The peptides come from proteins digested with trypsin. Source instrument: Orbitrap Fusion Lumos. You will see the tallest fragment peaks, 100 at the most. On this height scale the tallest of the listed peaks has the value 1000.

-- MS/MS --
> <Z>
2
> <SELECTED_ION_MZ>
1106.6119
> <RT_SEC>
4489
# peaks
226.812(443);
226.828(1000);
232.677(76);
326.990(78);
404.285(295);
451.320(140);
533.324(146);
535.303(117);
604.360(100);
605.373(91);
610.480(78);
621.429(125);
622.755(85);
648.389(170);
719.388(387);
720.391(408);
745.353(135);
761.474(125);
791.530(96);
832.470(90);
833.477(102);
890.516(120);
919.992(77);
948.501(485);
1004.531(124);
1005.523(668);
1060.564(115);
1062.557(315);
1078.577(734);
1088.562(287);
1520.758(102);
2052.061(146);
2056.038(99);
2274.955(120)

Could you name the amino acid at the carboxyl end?
Lysine (K)

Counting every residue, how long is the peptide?
It has 15 residues.

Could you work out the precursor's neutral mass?
Applying (m/z − 1.00728) × 2 yields 2211.209 Da.

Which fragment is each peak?
451.320	y1 +K[+304.2071]
621.429	y3 +GI
791.530	y5 +VA
535.303	b2 +[+304.2071]-TE
648.389	b3 +I
761.474	b4 +I
890.516	b5 +E
1520.758	b11

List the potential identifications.
[+304.2071]-TEIIEESEGEVAGIK[+304.2071]
Probability: 0.99

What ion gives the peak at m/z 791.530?
The signal at m/z 791.530 corresponds to y5, namely the last 5 residues (VAGIK), charge 1+.